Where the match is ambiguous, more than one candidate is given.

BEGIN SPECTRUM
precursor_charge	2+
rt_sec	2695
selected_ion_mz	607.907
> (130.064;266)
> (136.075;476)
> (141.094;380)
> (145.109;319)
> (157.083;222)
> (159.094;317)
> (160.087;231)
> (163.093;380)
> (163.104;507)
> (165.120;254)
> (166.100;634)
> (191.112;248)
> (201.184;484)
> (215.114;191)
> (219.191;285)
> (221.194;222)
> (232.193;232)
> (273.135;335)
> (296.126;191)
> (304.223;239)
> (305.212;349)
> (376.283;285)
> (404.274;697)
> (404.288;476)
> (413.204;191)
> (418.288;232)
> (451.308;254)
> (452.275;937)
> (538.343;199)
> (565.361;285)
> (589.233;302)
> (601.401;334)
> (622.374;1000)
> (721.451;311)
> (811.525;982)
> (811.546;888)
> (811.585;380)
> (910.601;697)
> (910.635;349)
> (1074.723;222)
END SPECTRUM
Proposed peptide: (+304.21)-VPLLSLLR
Posterior probability: 0.90
PTMs: an iTRAQ 8-plex tag on the N-terminus
Theoretical neutral mass: 1213.8065 Da
Matched intensity: 15%
Backbone bonds with an ion: 2 of 7
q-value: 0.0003
Protein: CRISPR-associated protein Cas3 (TEU_06670, A0A097QU84)
Residues: 19-26
Precursor neutral mass: 1213.799 Da
Residues whose order the peaks leave open: P2-L3, L4-R8
Annotation:
ion	m/z
y5	601.40
y7	811.55
b1	404.29
a1	376.28
cleaved tag	305.21

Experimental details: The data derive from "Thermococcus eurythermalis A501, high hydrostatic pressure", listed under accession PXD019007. The sample was sourced from Thermococcus eurythermalis. Recorded for this sample: strain: A501; material: cells; medium: Thermococcales rich medium; genome: CP008887-CP008888. For digestion, trypsin was used. Data were collected on TripleTOF 5600.